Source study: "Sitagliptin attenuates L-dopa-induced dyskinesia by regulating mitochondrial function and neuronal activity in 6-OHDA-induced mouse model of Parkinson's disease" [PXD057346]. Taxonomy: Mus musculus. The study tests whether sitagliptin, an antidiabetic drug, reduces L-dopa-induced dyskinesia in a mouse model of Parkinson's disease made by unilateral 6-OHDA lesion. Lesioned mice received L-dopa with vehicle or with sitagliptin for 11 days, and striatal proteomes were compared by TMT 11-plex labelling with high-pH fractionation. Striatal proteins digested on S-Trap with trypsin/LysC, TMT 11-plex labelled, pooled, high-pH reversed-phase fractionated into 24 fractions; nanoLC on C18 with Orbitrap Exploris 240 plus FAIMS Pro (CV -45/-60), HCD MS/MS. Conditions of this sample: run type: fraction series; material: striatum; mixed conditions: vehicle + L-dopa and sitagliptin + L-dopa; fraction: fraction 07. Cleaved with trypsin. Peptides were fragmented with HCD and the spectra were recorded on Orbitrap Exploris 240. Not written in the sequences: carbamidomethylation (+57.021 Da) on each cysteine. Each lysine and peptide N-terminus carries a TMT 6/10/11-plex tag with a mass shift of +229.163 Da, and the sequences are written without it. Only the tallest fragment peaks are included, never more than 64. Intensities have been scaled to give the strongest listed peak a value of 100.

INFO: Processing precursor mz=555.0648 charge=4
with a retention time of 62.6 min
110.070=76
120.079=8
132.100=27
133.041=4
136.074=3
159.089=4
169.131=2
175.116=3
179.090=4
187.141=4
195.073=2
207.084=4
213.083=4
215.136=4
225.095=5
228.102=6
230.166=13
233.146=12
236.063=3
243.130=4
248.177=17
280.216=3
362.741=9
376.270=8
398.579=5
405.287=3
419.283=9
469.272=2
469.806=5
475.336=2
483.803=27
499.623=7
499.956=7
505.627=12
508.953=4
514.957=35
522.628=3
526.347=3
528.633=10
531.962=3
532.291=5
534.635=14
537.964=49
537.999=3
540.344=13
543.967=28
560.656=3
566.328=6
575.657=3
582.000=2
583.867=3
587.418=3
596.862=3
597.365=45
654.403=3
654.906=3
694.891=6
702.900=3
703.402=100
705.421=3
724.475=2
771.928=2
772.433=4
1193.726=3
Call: KHLEINPDHSIIETL, probability 99%
Modified residues: only the fixed ones; Monoisotopic mass: 2216.2571 Da; Error: -12.1 ppm; Backbone bonds with an ion: 11 of 14; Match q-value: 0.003; Source protein: Heat shock protein HSP 90-alpha (Hsp90aa1, P07901); Residues: 633-647; Cleavage: one end was not made by the enzyme; Residues whose order the peaks leave open: P7-D8, I11-E13
Matched peaks:
110.070: Imm-H
132.100: y1
207.084: int(HS-H2O)
213.083: int(PD)
215.136: y2-H2O
225.095: int(HS)
230.166: tag ion
233.146: y2
243.130: int(LE)
362.741: b2^2+
398.579: b6^3+
419.283: b3^2+
469.272: b8^3+
483.803: b4^2+
514.957: b9^3+
540.344: b5^2+
543.967: b10^3+
587.418: b1
597.365: b6^2+
694.891: b8-NH3^2+
703.402: b8^2+
724.475: b2
771.928: b9^2+
772.433: b9^2+ 13C
1193.726: b6